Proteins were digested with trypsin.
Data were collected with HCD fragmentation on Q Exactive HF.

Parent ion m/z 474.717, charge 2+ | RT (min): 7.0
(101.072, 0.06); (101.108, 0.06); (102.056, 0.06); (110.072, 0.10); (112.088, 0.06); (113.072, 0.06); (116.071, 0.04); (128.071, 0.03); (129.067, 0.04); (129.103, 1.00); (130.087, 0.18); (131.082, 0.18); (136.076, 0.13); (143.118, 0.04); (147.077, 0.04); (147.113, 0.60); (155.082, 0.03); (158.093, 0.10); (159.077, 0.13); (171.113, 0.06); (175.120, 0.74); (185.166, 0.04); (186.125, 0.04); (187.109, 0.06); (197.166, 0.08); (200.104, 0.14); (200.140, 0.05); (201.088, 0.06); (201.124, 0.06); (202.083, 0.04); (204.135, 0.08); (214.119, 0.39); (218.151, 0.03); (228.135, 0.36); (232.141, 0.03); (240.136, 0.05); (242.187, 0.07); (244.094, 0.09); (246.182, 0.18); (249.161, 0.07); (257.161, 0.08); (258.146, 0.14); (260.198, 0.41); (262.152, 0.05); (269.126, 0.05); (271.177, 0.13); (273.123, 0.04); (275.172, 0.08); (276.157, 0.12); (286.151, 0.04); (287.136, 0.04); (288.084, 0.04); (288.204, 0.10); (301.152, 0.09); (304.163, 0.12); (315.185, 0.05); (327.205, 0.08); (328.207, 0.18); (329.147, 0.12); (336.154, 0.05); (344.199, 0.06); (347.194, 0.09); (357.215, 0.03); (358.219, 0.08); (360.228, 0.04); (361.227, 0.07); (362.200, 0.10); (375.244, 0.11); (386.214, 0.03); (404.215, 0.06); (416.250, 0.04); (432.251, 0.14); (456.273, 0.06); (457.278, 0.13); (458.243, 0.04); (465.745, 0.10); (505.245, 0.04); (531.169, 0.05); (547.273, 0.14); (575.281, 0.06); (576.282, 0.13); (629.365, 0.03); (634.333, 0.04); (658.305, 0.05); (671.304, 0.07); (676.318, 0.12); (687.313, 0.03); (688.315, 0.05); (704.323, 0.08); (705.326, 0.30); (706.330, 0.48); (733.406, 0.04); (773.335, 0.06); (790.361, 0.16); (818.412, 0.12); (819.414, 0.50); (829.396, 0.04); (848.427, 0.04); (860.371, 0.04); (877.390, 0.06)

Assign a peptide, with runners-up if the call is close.
ASNEDGDIK (confident)

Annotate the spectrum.
y1-18: 129.103
y1: 147.113
y2: 260.198
a2: 131.082
y1-17: 130.087
y7: 790.361
y4: 432.251
y5: 547.273
b2: 159.077
y6: 676.318
y2-18: 242.187
y8: 877.390
y7-17: 773.335
Imm-K: 101.108
Imm-E: 102.056
y6-18: 658.305
b3: 273.123
internal DGD: 288.084
y8-17: 860.371
y3-18: 357.215

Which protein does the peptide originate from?
SUMO-activating enzyme subunit 2 (UBA2, Q9UBT2), residues 228 to 236.

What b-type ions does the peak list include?
b2 and b3.

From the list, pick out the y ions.
y1, y2, y4, y5, y6, y7 and y8.